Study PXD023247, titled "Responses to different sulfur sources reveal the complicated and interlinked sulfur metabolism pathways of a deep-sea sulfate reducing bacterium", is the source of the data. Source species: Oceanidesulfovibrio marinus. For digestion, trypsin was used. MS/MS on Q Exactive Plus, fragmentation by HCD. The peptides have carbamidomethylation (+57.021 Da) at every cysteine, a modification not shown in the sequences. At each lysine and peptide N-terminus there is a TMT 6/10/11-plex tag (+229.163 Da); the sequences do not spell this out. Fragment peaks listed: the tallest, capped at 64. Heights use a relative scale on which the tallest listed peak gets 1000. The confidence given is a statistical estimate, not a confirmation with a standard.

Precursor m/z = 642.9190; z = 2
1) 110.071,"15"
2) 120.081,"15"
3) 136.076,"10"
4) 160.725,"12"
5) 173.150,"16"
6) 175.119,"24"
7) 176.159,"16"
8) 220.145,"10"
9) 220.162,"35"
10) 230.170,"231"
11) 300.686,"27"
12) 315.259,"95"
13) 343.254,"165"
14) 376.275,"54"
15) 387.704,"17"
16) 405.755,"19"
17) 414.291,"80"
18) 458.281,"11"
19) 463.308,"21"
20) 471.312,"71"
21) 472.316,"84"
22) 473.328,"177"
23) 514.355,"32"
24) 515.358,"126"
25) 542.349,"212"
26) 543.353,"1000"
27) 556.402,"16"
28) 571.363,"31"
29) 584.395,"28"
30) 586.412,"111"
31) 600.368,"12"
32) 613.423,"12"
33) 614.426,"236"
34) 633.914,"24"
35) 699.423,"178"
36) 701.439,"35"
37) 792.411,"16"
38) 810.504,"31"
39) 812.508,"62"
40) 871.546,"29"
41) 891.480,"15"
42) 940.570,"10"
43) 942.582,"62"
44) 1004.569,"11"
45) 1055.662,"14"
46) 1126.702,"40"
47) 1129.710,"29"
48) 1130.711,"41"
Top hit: IAGIDLPK
Confidence: almost certain
Molecular formula: C54[13C]8H107N11[15N]2O15; Theoretical neutral mass: 1283.8219 Da; Precursor mass error: +1.2 ppm; Intensity explained: 39%; Cleavages seen: 7 of 7; Protein: Small ribosomal subunit protein uS13 (rpsM, A0A6P1ZCU5); Protein's organism: Oceanidesulfovibrio marinus; Observed mass: 1283.823 Da; Order not fixed by the main ion series: none
Annotation: 230.170 [whole tag]; 315.259 [a1]; 343.254 [b1]; 376.275 [y1]; 414.291 [b2]; 471.312 [b3]; 473.328 [y2]; 556.402 [a4]; 584.395 [b4]; 586.412 [y3]; 633.914 [parent-H2O++]; 699.423 [b5]; 701.439 [y4]; 812.508 [b6]; 871.546 [y6]; 942.582 [y7]